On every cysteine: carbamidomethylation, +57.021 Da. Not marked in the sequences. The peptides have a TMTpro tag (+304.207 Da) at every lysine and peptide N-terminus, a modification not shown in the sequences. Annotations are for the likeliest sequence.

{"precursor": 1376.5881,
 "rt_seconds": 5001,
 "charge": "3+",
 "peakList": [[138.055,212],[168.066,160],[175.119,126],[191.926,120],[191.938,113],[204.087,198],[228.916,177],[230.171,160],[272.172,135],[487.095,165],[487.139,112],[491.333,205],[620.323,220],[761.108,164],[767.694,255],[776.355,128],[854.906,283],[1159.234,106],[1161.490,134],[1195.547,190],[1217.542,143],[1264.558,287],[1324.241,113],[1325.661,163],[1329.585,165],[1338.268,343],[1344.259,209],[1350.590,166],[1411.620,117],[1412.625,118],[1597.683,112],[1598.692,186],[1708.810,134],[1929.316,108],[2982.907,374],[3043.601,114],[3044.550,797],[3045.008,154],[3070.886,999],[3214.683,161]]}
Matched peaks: 175.119 -> y1 +R, 776.355 -> y7, 1264.558 -> y12, 1708.810 -> y16, 854.906 -> y16++, 620.323 -> b3 +AED, 1195.547 -> b8, 1411.620 -> b10 +TD, 1597.683 -> b12 +AD, 1161.490 -> b20-H3PO4++, 1412.625 -> b10 M+1, 1598.692 -> b12 M+1
Proposed peptide: AEDMLSEDTDADHGSDTGTS[Phospho]PPHLGTCGLATGEENR
Reliability: 0.55
Could also be: another sequence or form (confidence 0.45)
Observed mass: 4126.742 Da

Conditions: Sampled organism(s): Mus musculus. Sample details: material: whole brain; time: postnatal day 21; extract: phosphopeptide immunoaffinity enrichment. The digesting enzyme was trypsin. The spectra come from Orbitrap Fusion, and fragmentation was by HCD.